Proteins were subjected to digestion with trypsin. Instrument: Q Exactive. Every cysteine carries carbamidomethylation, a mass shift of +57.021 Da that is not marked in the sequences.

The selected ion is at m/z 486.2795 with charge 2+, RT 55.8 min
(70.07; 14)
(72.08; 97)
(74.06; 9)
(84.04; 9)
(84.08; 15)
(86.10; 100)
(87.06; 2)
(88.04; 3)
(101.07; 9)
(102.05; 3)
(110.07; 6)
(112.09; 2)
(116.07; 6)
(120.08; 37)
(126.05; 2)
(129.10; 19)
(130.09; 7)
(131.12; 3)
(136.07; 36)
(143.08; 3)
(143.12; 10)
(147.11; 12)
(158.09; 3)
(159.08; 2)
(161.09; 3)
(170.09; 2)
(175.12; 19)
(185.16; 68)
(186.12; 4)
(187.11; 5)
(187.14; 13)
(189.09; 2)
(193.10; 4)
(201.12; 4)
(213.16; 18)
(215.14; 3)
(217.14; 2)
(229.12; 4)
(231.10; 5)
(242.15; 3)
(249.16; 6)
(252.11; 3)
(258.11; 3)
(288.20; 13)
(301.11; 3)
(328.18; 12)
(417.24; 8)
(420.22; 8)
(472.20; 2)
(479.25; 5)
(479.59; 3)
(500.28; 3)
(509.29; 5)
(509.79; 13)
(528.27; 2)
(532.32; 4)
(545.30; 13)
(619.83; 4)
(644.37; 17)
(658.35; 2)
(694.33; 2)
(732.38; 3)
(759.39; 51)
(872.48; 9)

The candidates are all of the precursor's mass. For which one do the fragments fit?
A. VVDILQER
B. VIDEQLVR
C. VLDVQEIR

Option C: VLDVQEIR.

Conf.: very strong, 99%
Peak labels:
86.10 → imm(L/I)
72.08 → imm(V)
185.16 → a2
759.39 → y6
175.12 → y1
213.16 → b2
644.37 → y5
288.20 → y2
545.30 → y4
328.18 → b3
84.04 → imm(E-H2O)
872.48 → y7
101.07 → imm(Q)
417.24 → y3
201.12 → LD-CO internal
229.12 → LD internal
102.05 → imm(E)
158.09 → y1-NH3
88.04 → imm(D)
258.11 → QE internal
528.27 → y4-NH3
472.20 → DVQE internal
112.09 → imm(R-NH3)